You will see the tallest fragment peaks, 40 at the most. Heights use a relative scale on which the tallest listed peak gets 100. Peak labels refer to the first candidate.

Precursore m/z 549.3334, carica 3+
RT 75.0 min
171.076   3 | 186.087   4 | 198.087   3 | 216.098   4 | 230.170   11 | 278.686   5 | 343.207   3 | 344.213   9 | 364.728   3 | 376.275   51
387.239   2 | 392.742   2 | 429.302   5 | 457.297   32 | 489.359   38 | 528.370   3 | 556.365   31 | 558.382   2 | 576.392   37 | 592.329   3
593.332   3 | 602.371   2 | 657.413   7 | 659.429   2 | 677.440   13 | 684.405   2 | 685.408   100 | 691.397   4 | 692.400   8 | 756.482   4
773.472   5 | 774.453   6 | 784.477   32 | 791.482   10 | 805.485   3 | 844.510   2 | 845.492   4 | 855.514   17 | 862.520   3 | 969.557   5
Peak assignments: 376.275 is y1; 489.359 is y2; 576.392 is y3; 677.440 is y4; 791.482 is y5; 862.520 is y6; 344.213 is b1; 457.297 is b2; 556.365 is b3; 685.408 is b4; 784.477 is b5; 855.514 is b6; 969.557 is b7; 558.382 is y3-H2O; 659.429 is y4-H2O; 773.472 is y5-H2O; 774.453 is y5-NH3; 387.239 is y5-H2O++; 844.510 is y6-H2O; 845.492 is y6-NH3; 429.302 is a2; 528.370 is a3; 657.413 is a4; 756.482 is a5; 186.087 is int AN; 198.087 is int NT-H2O; 216.098 is int NT; 230.170 is whole tag
Best candidate: [+229.1629]-NLVEVANTSLK[+229.1629]
Match probability: 99%
Modified residues: a TMT 6/10/11-plex tag on the N-terminus and a TMT 6/10/11-plex tag on K11 | Monoisotopic mass: 1644.9816 Da | Precursor error: -2.0 ppm | Bonds covered: 10 of 10 | Residues whose order the peaks leave open: none

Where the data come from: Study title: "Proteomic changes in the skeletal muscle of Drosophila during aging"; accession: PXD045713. The sample under study is from Drosophila melanogaster. Sample conditions: run type: fraction series; strain: w1118; material: thorax (skeletal muscle), male; mixed conditions: age 1 week and 8 weeks; fraction: 1. Proteins were proteolysed with trypsin. Data were collected with HCD fragmentation on Orbitrap Fusion.